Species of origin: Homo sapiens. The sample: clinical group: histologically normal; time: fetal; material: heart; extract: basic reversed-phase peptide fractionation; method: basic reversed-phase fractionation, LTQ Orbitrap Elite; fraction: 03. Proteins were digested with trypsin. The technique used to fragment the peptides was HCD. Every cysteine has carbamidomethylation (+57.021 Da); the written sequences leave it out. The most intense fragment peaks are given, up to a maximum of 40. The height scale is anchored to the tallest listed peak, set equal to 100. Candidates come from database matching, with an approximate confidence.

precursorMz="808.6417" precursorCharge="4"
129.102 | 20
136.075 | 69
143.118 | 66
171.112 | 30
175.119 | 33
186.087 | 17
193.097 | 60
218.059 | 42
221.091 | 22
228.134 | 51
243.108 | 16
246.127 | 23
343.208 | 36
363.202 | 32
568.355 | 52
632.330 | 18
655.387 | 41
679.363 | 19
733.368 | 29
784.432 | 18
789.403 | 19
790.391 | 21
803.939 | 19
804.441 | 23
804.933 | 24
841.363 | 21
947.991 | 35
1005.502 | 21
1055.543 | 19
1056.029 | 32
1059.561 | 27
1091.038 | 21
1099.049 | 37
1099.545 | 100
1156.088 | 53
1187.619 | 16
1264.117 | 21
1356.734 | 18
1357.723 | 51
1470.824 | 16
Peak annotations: y1 +R 175.12, y3 +PA 343.21, y5 +PK 568.36, y6 +S 655.39, y7 +Q[Deamidated] 784.43, y9 +FQ 1059.56, y10 +Q 1187.62, y12 +GL 1357.72, y12(2+) 679.36, y14(2+) +HL 804.44, y17(2+) +TGE 947.99, y17(3+) 632.33, y18(2+) +D 1005.50, y19(2+) +T 1056.03, y20(2+) +S 1099.55, y20(3+) 733.37, y21(2+) +L 1156.09, b2 +GI 171.11, b3 +G 228.13, y20-17(2+) 1091.04, a2 143.12, internal-GQ 186.09, internal-GY-28 193.10, internal-GC 218.06, internal-GY 221.09, internal-GQG 243.11, imm. Y 136.08
Candidate: GIGYGQGAGCLSTDTGEHLGLQFQQ[Deamidated]SPKPAR
Certainty: 0.95
Other candidates: -
Modified residues: deamidation on Q25 | Elemental formula: C138H215N41O47S | Calculated monoisotopic mass: 3230.5415 Da | Precursor error: -1.2 ppm | Cleavages seen: 16 of 30 | Protein: Cysteine and glycine-rich protein 3 (CSRP3, P50461) | Observed mass: 3230.538 Da | Residues the ladder does not order: G1-I2, Y4-C10, T15-E17, H18-L19, G20-L21, F23-Q24, P27-K28, P29-A30